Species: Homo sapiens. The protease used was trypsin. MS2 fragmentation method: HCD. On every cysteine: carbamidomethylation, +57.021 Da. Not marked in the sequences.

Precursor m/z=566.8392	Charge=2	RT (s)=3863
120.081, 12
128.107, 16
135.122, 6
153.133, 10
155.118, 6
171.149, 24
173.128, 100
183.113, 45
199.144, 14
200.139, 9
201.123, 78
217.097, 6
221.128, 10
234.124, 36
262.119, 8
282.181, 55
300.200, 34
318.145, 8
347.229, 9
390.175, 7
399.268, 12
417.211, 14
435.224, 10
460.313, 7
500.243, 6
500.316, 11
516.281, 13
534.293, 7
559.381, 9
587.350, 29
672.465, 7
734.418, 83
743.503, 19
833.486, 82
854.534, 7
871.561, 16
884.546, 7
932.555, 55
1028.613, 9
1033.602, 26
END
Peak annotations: 153.133 = y1 +K[+6.0201] | 500.316 = y4 +TVF | 587.350 = y5 +S | 932.555 = y8 +VVF | 1033.602 = y9 +T | 201.123 = b2 +VT | 734.418 = b7 | 833.486 = b8 +V | 135.122 = y1-H2O | 183.113 = b2-H2O | 282.181 = b3-H2O | 173.128 = a2 | 171.149 = int(VV-CO) | 199.144 = int(VV) | 435.224 = int(VFST) | 120.081 = F immonium
Top hit: VTVVFSTVFK[+6.0201] - 0.99
Modified residues: a heavy SILAC label on K10; Monoisotopic mass: 1131.6635 Da; Precursor mass error: +0.3 ppm; Matched intensity: 69%; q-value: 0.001; From protein: Actin-related protein 2/3 complex subunit 2 (ARPC2, O15144); Location: 161-170; Protein's organism: Homo sapiens; Order not shown by the fragments: V3-F5